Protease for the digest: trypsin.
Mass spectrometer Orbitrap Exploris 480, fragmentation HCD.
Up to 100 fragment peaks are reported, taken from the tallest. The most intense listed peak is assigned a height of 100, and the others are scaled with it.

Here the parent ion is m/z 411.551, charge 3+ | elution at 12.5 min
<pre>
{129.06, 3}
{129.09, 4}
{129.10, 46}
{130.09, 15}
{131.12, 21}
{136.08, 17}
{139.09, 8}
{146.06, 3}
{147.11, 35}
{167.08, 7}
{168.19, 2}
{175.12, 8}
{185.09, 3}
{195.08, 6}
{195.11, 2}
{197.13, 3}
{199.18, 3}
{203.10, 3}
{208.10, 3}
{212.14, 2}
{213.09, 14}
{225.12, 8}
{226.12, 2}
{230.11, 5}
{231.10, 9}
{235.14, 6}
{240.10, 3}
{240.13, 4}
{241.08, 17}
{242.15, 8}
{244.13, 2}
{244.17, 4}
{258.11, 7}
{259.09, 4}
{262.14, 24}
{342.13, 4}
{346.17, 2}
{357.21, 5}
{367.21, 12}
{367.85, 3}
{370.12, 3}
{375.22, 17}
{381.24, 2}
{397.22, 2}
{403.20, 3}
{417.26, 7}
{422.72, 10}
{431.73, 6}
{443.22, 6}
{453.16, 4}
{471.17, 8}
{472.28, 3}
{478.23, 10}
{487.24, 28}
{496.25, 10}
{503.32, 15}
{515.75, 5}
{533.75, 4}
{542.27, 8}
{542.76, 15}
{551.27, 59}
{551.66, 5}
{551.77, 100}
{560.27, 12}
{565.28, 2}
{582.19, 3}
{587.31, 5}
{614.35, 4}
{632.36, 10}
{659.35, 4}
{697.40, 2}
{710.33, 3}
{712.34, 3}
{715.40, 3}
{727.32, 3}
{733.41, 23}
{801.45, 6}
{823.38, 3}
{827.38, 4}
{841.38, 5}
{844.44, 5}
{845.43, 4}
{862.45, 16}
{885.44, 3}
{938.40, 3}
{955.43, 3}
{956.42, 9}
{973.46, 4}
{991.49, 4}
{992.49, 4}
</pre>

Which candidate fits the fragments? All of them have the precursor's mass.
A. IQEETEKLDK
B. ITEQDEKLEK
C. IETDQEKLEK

IQEETEKLDK, choice A.

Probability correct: 99%
Fragment assignments: 147.11 is y1 +K, 262.14 is y2 +D, 375.22 is y3 +L, 503.32 is y4 +K, 632.36 is y5 +E, 733.41 is y6 +T, 367.21 is y6^2, 862.45 is y7 +E, 431.73 is y7^2, 991.49 is y8 +E, 496.25 is y8^2, 560.27 is y9^2 +Q, 242.15 is b2 +IQ, 129.10 is y1-H2O, 130.09 is y1-NH3, 244.13 is y2-H2O, 357.21 is y3-H2O, 614.35 is y5-H2O, 715.40 is y6-H2O, 844.44 is y7-H2O, 845.43 is y7-NH3, 422.72 is y7-H2O^2, 487.24 is y8-H2O^2, 551.27 is y9-H2O^2, 551.77 is y9-NH3^2, 225.12 is b2-NH3, 841.38 is b7-NH3, 203.10 is int. ET-CO, 213.09 is int. ET-H2O, 230.11 is int. QE-CO, 231.10 is int. ET, 240.10 is int. QE-H2O, 241.08 is int. EE-H2O, 258.11 is int. QE, 259.09 is int. EE, 472.28 is int. TEKL, 992.49 is y8 13C